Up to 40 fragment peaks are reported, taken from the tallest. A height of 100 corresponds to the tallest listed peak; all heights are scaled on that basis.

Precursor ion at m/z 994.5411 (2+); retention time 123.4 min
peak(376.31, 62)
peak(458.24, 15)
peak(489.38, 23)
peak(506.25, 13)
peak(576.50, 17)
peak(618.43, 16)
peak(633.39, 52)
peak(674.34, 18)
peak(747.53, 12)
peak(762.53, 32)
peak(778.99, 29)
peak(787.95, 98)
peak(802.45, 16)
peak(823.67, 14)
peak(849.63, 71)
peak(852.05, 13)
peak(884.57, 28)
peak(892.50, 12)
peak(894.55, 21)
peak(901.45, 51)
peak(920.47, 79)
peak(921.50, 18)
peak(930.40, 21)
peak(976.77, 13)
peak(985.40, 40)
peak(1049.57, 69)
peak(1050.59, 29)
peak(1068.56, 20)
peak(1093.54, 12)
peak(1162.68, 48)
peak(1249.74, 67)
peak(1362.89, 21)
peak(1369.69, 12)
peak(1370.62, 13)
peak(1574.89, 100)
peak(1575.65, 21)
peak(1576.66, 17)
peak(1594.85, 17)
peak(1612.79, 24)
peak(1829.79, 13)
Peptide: VSVGAPDLSLEASEGSIK(tmt), probability 99%
Modifications: a TMT 6/10/11-plex tag on K18
Chemical formula: C83[13C]4H147N20[15N]O31
Calculated mass: 1987.0676 Da
Intensity explained: 76%
Cleavages seen: 15 of 17
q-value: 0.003
Protein: Neuroblast differentiation-associated protein AHNAK (AHNAK, Q09666)
Protein positions: 5385-5402
Precursor neutral mass: 1987.068 Da
Order not shown by the fragments: V1-S2, P6-D7
Peaks accounted for: 376.31 = y(1), 489.38 = y(2), 576.50 = y(3), 633.39 = y(4), 762.53 = y(5), 778.99 = y(13)-H2O++, 787.95 = y(13)++, 823.67 = y(14)++, 849.63 = y(6), 852.05 = y(15)++, 892.50 = y(16)-H2O++, 901.45 = y(16)++, 920.47 = y(7), 985.40 = prec-H2O++, 1049.57 = y(8), 1068.56 = b(11), 1162.68 = y(9), 1249.74 = y(10), 1362.89 = y(11), 1574.89 = y(13), 1594.85 = b(17)-H2O, 1612.79 = b(17)

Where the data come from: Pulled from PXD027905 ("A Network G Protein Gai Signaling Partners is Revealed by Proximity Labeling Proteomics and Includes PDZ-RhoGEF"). This one is from Homo sapiens. Reduction with DTT, chloroacetamide alkylation, trypsin digestion, C18 desalting, TMT10plex labeling, pooled, high-pH reversed-phase fractionation into 8 fractions; nano-LC C18 50 cm, Orbitrap Fusion, multinotch SPS-MS3 quantitation. Proteolytic enzyme: trypsin. Spectra were acquired by CID fragmentation; the instrument was Orbitrap Fusion. Low-resolution MS/MS; allow 0.5 m/z on fragment masses.